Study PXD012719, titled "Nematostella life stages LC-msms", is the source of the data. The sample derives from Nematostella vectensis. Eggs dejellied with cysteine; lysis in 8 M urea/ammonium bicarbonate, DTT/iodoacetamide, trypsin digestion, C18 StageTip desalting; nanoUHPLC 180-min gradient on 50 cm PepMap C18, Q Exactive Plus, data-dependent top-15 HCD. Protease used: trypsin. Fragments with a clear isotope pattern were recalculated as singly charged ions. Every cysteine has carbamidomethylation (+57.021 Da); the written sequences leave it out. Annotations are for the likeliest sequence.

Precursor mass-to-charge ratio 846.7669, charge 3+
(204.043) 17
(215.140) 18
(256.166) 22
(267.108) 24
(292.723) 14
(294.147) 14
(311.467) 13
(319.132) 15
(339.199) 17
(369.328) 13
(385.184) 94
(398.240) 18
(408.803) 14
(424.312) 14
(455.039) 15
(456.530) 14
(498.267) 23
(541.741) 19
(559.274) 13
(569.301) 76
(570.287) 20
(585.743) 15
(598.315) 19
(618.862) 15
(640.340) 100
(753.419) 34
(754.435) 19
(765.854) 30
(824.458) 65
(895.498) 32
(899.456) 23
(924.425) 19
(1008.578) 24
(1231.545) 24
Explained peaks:
215.140	int. LT
256.166	int. LAA
267.108	y2-NH3
385.184	y3
498.267	y4
569.301	y5
598.315	b5
640.340	y6
753.419	y7
824.458	y8
895.498	y9
899.456	b8
1008.578	y10
1231.545	b11
Match: LDIQQGMLGDCWLLAAIAALTQH, confident, 99%
Precursor error: +0.7 ppm; Explained intensity: 64%; Backbone bonds with an ion: 11 of 22; Organism: Nematostella vectensis; Termini: one end was not made by the enzyme